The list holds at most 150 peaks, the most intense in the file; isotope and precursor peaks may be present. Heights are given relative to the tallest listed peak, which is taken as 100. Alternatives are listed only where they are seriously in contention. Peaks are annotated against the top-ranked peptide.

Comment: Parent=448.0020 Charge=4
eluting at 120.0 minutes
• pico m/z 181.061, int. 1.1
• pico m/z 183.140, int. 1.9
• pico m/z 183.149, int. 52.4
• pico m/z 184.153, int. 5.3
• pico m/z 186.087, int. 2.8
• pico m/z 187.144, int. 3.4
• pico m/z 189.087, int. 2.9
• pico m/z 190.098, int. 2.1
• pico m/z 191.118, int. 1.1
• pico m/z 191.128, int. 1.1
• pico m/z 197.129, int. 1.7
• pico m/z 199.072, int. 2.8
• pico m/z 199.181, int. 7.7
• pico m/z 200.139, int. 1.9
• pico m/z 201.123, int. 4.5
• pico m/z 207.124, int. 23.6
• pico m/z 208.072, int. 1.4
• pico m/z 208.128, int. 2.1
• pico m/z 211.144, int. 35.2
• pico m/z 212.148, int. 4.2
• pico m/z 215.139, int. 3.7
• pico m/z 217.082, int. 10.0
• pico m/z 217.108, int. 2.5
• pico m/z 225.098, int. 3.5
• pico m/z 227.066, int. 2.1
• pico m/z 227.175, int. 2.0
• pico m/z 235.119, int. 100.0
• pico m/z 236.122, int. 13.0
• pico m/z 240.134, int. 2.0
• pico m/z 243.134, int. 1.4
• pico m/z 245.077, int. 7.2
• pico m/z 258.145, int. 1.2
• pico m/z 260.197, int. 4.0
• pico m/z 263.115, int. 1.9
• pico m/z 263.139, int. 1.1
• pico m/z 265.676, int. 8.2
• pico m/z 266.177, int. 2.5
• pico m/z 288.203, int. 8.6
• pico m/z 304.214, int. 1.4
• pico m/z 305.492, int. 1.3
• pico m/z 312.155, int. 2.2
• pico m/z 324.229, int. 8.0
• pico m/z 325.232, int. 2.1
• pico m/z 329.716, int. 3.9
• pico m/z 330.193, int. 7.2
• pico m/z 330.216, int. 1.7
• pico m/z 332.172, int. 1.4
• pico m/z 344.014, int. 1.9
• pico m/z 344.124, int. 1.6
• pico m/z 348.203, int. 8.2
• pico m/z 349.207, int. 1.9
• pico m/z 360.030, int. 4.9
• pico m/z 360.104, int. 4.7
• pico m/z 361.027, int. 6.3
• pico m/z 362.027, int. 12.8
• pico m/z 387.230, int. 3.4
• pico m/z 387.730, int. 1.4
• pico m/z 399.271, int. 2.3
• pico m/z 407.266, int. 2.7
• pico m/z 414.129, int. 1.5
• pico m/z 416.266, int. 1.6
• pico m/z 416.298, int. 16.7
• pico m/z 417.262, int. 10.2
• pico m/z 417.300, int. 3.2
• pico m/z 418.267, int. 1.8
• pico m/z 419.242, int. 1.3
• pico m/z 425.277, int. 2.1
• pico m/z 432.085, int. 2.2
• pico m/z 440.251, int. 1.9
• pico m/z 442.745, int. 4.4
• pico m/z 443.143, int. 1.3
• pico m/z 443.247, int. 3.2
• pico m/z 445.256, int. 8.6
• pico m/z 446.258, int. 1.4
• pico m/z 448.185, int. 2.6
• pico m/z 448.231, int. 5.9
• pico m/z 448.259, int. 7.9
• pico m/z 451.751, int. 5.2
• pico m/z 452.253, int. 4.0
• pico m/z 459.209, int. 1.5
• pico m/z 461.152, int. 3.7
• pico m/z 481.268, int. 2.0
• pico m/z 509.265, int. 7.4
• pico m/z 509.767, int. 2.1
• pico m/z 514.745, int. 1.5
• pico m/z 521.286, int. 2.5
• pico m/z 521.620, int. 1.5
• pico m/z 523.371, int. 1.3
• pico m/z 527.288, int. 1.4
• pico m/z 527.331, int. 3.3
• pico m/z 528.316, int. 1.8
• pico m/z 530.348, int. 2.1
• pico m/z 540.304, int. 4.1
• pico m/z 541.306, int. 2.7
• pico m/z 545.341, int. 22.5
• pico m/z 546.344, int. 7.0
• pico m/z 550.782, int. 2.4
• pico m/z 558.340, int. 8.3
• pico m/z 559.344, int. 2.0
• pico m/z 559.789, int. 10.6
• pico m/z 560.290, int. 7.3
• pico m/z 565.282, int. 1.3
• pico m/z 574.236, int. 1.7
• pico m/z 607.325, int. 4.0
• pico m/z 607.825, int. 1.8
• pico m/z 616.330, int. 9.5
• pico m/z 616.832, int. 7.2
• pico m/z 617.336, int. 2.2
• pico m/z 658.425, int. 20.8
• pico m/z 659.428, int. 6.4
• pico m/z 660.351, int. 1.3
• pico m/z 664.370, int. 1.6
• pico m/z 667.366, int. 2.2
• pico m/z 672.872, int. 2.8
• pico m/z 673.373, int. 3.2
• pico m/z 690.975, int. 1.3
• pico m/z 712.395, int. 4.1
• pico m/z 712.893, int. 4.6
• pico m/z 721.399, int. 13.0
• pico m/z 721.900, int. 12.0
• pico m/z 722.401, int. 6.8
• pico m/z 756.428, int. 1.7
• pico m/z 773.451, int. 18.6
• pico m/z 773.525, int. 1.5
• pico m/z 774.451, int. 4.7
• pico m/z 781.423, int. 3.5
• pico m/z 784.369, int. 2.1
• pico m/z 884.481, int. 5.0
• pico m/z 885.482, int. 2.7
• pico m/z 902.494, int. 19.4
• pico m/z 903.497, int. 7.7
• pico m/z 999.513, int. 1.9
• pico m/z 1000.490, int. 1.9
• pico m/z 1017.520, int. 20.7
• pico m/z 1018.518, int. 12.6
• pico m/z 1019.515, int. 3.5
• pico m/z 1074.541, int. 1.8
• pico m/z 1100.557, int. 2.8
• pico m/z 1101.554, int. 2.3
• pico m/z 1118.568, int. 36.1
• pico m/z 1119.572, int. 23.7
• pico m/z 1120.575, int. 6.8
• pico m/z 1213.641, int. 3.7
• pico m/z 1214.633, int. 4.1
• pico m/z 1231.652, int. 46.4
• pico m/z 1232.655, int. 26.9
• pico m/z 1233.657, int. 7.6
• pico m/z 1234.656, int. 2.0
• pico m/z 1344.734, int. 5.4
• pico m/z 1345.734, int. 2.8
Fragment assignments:
m/z 183.149: a(2)
m/z 184.153: a(2) isotope
m/z 187.144: internal-LT-CO
m/z 189.087: internal-TD-CO
m/z 197.129: internal-LT-H2O
m/z 199.072: internal-TD-H2O
m/z 199.181: internal-IL-CO
m/z 200.139: y(3)-NH3++
m/z 207.124: internal-PH-CO
m/z 208.128: internal-PH-CO isotope
m/z 211.144: b(2)
m/z 212.148: b(2) isotope
m/z 215.139: internal-LT
m/z 217.082: internal-TD
m/z 227.066: internal-DE-H2O
m/z 227.175: internal-IL
m/z 235.119: internal-PH
m/z 236.122: internal-PH isotope
m/z 240.134: internal-EK-H2O
m/z 243.134: internal-LE
m/z 245.077: internal-DE
m/z 258.145: internal-EK
m/z 288.203: y(2)
m/z 324.229: internal-PIL
m/z 325.232: internal-PIL isotope
m/z 329.716: y(5)++
m/z 330.193: b(3)-H2O
m/z 330.216: y(5)++ isotope
m/z 332.172: internal-PHP
m/z 348.203: b(3)
m/z 349.207: b(3) isotope
m/z 360.104: internal-DED
m/z 387.230: y(6)++
m/z 387.730: y(6)++ isotope
m/z 399.271: y(3)-NH3
m/z 416.298: y(3)
m/z 417.262: a(4)
m/z 417.300: y(3) isotope
m/z 418.267: a(4) isotope
m/z 425.277: internal-PILT
m/z 442.745: y(7)-H2O++
m/z 443.247: internal-ILTD
m/z 445.256: b(4)
m/z 446.258: b(4) isotope
m/z 451.751: y(7)++
m/z 452.253: y(7)++ isotope
m/z 459.209: internal-LTDE
m/z 461.152: internal-TDED
m/z 481.268: y(12)+++
m/z 509.265: y(8)++
m/z 509.767: y(8)++ isotope
m/z 527.331: y(4)-H2O
m/z 528.316: y(4)-NH3
m/z 530.348: a(5)
m/z 540.304: internal-PILTD
m/z 541.306: internal-PILTD isotope
m/z 545.341: y(4)
m/z 546.344: y(4) isotope
m/z 550.782: y(9)-H2O++
m/z 558.340: b(5)
m/z 559.344: b(5) isotope
m/z 559.789: y(9)++
m/z 560.290: y(9)++ isotope
m/z 607.325: y(10)-H2O++
m/z 607.825: y(10)-H2O++ isotope
m/z 616.330: y(10)++
m/z 616.832: y(10)++ isotope
m/z 617.336: y(10)++ 2nd isotope
m/z 658.425: y(5)
m/z 659.428: y(5) isotope
m/z 672.872: y(11)++
m/z 673.373: y(11)++ isotope
m/z 712.395: y(12)-H2O++
m/z 712.893: y(12)-H2O++ isotope
m/z 721.399: y(12)++
m/z 721.900: y(12)++ isotope
m/z 722.401: y(12)++ 2nd isotope
m/z 756.428: y(6)-NH3
m/z 773.451: y(6)
m/z 774.451: y(6) isotope
m/z 884.481: y(7)-H2O
m/z 885.482: y(7)-H2O isotope
m/z 902.494: y(7)
m/z 903.497: y(7) isotope
m/z 999.513: y(8)-H2O
m/z 1000.490: y(8)-NH3
m/z 1017.520: y(8)
m/z 1018.518: y(8) isotope
m/z 1019.515: y(8) 2nd isotope
m/z 1100.557: y(9)-H2O
m/z 1101.554: y(9)-H2O isotope
m/z 1118.568: y(9)
m/z 1119.572: y(9) isotope
m/z 1120.575: y(9) 2nd isotope
m/z 1213.641: y(10)-H2O
m/z 1214.633: y(10)-NH3
m/z 1231.652: y(10)
m/z 1232.655: y(10) isotope
m/z 1233.657: y(10) 2nd isotope
m/z 1234.656: y(10) 3rd isotope
m/z 1344.734: y(11)
m/z 1345.734: y(11) isotope
Proposed peptide: IPHPILTDEDLEKIR (confidence 99%)
Modifications: none
Elemental formula: C80H133N21O25
Calculated mass: 1787.9781 Da
Precursor error: +0.4 ppm
Intensity explained: 87%
Backbone bonds with an ion: 12 of 14
Source protein: Glutamate synthase [NADPH] large chain (gltB, Q8KFC6)
Organism: Chlorobaculum tepidum

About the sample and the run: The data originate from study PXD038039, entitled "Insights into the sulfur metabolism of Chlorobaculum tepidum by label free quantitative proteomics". The origin of the sample is Chlorobaculum tepidum TLS. The peptides result from digestion with trypsin. Fragmentation was done with HCD.